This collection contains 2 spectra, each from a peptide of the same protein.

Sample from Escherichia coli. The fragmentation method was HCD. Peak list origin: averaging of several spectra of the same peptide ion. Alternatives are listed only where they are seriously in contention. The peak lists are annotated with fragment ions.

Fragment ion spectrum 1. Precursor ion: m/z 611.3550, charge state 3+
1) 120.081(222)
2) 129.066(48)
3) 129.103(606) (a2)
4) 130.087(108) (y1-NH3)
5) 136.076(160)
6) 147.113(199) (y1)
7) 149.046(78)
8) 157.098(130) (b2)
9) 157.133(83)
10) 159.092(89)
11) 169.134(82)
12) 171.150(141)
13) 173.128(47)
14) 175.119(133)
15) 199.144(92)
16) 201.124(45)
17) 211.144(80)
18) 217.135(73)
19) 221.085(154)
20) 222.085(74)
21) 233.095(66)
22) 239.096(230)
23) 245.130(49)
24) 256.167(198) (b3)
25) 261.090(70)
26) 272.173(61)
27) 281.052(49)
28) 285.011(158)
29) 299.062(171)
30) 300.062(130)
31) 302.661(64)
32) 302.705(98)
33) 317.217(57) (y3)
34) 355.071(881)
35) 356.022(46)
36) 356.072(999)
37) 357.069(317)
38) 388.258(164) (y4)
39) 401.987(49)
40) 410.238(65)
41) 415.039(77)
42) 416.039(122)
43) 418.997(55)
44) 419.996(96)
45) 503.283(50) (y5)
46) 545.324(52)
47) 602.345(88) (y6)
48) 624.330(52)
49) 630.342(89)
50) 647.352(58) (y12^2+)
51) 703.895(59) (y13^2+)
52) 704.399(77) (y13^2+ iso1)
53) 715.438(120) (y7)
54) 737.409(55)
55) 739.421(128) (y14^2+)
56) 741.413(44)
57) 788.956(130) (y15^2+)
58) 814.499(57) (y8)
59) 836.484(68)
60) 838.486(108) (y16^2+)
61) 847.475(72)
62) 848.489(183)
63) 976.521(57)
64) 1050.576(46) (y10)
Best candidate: GVVVAIDKDVVLVDAGLK and a sodium ion in place of a proton (+21.982 Da), position not fixed by the fragments [very high, 99%]

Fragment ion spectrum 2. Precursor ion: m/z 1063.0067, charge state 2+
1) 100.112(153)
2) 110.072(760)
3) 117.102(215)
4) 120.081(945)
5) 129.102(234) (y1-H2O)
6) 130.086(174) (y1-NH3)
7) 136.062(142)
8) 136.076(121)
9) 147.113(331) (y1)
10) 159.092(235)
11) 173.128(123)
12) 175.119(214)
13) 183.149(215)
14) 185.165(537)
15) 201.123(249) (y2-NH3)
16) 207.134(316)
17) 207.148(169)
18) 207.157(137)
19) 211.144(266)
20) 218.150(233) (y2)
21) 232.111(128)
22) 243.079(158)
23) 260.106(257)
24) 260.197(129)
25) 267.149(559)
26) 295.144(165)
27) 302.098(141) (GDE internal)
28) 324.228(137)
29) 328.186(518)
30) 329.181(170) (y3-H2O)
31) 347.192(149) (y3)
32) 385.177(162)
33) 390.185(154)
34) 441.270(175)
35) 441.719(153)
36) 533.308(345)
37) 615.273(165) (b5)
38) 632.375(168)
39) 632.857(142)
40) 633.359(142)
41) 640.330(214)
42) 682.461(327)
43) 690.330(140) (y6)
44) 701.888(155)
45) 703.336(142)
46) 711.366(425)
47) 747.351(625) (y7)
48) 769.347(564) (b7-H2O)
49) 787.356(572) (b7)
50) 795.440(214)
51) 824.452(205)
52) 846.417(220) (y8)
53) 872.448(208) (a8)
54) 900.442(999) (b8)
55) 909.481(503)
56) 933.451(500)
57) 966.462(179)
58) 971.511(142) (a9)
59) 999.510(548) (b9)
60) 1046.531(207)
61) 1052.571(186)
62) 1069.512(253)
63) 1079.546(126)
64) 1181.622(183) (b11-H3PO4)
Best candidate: DRVEDATLVLS[+79.9663]VGDEVEAK [high, 95%]

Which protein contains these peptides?
Small ribosomal subunit protein bS1 (rpsA, P0AG67).

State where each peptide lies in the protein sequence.
GVVVAIDKDVVLVDAGLK (26-43), DRVEDATLVLSVGDEVEAK (486-504).

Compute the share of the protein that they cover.
Covered residues: 37/557 (7%).